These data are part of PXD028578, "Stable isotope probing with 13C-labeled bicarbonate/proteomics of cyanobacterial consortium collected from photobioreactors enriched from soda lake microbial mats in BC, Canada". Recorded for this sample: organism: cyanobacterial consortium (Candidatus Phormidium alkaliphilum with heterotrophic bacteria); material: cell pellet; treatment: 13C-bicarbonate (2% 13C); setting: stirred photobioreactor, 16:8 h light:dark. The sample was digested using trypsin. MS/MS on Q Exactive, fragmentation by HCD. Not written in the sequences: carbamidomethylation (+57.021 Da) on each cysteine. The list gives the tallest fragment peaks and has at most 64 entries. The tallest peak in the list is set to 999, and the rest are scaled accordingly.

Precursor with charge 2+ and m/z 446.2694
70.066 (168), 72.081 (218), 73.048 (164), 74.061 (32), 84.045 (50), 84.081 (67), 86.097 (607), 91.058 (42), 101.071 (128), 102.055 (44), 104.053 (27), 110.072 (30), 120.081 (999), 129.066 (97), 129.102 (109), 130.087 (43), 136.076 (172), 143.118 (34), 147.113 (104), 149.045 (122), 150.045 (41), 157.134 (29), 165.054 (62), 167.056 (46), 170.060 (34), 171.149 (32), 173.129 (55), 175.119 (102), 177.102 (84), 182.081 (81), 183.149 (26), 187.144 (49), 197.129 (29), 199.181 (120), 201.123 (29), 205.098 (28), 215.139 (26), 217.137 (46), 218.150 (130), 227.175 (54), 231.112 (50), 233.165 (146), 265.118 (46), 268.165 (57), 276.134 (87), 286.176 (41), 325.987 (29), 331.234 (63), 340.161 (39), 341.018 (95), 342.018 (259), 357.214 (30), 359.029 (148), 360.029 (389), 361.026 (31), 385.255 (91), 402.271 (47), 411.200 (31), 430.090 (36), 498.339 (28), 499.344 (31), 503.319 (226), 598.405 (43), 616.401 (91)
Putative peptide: AGFLTAIAK
P(correct): 0.99
Close rivals: nothing close
Modified residues: none
Chemical formula: C42H70N10O11
Monoisotopic mass: 890.5226 Da
Precursor error: +1.9 ppm
Cleavages seen: 7 of 8
Annotation: {"imm F": 120.081, "imm L/I": 86.097, "y5": 503.319, "y2": 218.150, "a2": 101.071, "y1-H2O": 129.102, "y1": 147.113, "b2": 129.066, "y6": 616.401, "b3": 276.134, "int(GF-CO)": 177.102, "imm K-NH3": 84.081, "y3": 331.234, "int(LTA-H2O)": 268.165, "int(LT-CO)": 187.144, "y4": 402.271, "y1-NH3": 130.087, "int(LTA)": 286.176, "imm T": 74.061, "int(TAIA)": 357.214, "y2-NH3": 201.123, "int(LT-H2O)": 197.129, "int(GF)": 205.098, "int(LT)": 215.139}